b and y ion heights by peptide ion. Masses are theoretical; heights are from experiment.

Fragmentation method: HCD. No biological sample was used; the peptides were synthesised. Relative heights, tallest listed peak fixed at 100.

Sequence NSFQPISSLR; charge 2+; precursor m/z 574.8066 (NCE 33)
175.119:57 y1|202.082:16 b2|
288.203:10 y2|336.706:3 y6^2|
349.151:19 b3|375.235:17 y3|
462.267:9 y4|474.269:3 y8^2|
575.351:13 y5|672.404:100 y6|
947.531:13 y8

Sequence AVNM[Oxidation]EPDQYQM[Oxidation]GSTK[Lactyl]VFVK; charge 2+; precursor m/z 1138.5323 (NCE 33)
147.113:69 y1|246.181:32 y2|
285.156:98 b3|393.250:100 y3|
432.191:55 b4|492.318:56 y4|
561.234:42 b5|692.434:36 y5|
793.482:33 y6|858.419:24 y14^2|
880.514:33 y7|937.535:49 y8|
1084.571:39 y9|1212.629:31 y10|
1715.831:65 y14

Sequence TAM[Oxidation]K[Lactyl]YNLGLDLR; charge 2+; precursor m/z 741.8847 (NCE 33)
173.092:12 b2|175.119:24 y1|
288.203:90 y2|320.127:14 b3|
403.230:17 y3|482.267:1 y8^2|
516.314:5 y4|520.244:10 b4|
573.336:54 y5|582.325:2 y9^2|
655.842:8 y10^2|683.307:3 b5|
686.420:27 y6|797.350:2 b6|
800.462:71 y7|910.434:2 b7|
963.526:100 y8|1163.642:59 y9|
1310.677:8 y10

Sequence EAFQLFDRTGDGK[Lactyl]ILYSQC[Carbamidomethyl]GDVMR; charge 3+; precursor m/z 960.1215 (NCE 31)
175.119:62 y1|201.087:56 b2|
306.159:44 y2|348.155:28 b3|
405.228:100 y3|476.214:45 b4|
504.251:13 b8^2|520.255:26 y4|
577.276:66 y5|589.298:29 b5|
671.318:3 y11^2|736.366:4 b6|
737.307:7 y6|769.368:65 b13^2|
825.910:5 b14^2|857.400:1 y14^2|
882.452:2 b15^2|952.398:2 y8|
1007.495:14 b8|1007.499:14 b17^2|
1108.542:10 b9|1165.564:1 b10|
1202.075:9 y20^2|1228.545:7 y10|
1280.591:30 b11|1287.102:13 b22^2|
1337.612:42 b12|1341.629:1 y11|
1375.157:1 y23^2|1537.728:57 b13|
1598.766:4 y13|1650.812:7 b14|
1713.793:1 y14|1763.896:3 b15|
1871.863:1 y16|1926.960:1 b16

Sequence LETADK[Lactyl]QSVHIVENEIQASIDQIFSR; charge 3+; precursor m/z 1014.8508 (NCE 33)
175.119:54 y1|243.134:73 b2|
344.182:16 b3|383.198:17 y6^2|
522.303:22 y4|650.362:70 y5|
765.389:49 y6|878.473:26 y7|
883.434:18 b15^2|965.505:100 y8|
1036.542:71 y9|1164.601:89 y10|
1277.685:20 y11|1406.727:25 y12|
1748.881:21 y15